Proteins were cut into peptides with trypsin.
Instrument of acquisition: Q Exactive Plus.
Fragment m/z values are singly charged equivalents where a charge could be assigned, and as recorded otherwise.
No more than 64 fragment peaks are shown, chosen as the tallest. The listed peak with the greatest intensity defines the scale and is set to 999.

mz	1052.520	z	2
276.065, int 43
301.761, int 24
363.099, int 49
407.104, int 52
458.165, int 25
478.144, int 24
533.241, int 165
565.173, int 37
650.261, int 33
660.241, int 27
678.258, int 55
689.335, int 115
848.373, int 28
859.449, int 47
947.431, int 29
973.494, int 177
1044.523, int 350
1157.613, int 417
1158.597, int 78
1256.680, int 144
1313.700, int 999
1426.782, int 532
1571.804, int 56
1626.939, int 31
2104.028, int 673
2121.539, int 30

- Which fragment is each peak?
  533.241 (y4) | 689.335 (y5 +R) | 859.449 (y7 +GI) | 973.494 (y8 +N) | 1044.523 (y9 +A) | 1157.613 (y10 +L) | 1256.680 (y11 +V) | 1313.700 (y12 +G) | 1426.782 (y13 +L) | 478.144 (b4) | 565.173 (b5 +S) | 678.258 (b6 +L) | 848.373 (b8 +LG) | 947.431 (b9 +V) | 1571.804 (b15) | 660.241 (b6-H2O) | 650.261 (a6) | 2104.028 (p) | 276.065 (int(C[+57.0215]D)) | 363.099 (int(C[+57.0215]DS)) | 407.104 (int(MC[+57.0215]D))

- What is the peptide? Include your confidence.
  AMC[+57.0215]DSLLGVLANGIRPC[+57.0215]EK
Confidence: 0.99

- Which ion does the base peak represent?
  m/z 1313.700 is due to y12, that is, the last 12 residues (GVLANGIRPCEK), charge 1+.

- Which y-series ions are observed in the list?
  y4, y5, y7, y8, y9, y10, y11, y12 and y13.